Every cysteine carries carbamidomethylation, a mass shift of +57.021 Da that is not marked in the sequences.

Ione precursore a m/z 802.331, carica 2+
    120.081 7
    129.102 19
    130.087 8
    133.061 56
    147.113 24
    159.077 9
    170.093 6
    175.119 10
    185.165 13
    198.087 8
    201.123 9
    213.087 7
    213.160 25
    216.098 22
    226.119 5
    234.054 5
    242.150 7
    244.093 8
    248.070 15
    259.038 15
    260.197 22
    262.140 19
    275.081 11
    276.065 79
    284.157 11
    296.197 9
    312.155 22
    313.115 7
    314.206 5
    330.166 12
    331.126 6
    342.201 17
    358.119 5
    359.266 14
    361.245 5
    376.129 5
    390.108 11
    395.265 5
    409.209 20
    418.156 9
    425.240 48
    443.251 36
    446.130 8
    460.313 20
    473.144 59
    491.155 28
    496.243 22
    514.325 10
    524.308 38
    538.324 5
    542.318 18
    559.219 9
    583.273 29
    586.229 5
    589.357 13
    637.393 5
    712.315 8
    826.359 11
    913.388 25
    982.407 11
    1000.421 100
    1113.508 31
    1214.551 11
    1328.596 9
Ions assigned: F immonium at 120.081, y1-H2O at 129.102, y1-NH3 at 130.087, y1 at 147.113, internal-NT-H2O at 198.087, internal-IS at 201.123, internal-NT at 216.098, internal-NE at 244.093, a2 at 248.070, y2 at 262.140, internal-CN at 275.081, b2 at 276.065, internal-SNE-H2O at 313.115, internal-SNE at 331.126, internal-CNT-H2O at 358.119, internal-CNT at 376.129, b3 at 390.108, y3 at 409.209, internal-SSNE at 418.156, b4-H2O at 473.144, b4 at 491.155, y4 at 496.243, y5 at 583.273, b5-H2O at 586.229, y6 at 712.315, y7 at 826.359, y8 at 913.388, y9-H2O at 982.407, y9 at 1000.421, y10 at 1113.508, y11 at 1214.551, y12 at 1328.596
Likeliest peptide: DCNTISSNESSFDK
Est. probability: 0.99
PTMs: only the fixed ones | Molecular formula: C63H98N18O29S | Share of listed intensity explained: 57% | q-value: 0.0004 | Organism: Spodoptera frugiperda | Neutral mass: 1602.647 Da | Order taken from the database: D1-C2

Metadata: Species listed for the study: Spodoptera frugiperda and Trichoplusia ni. Proteolysis was carried out with trypsin. Where isotope peaks gave a fragment's charge, it was converted to its singly charged m/z.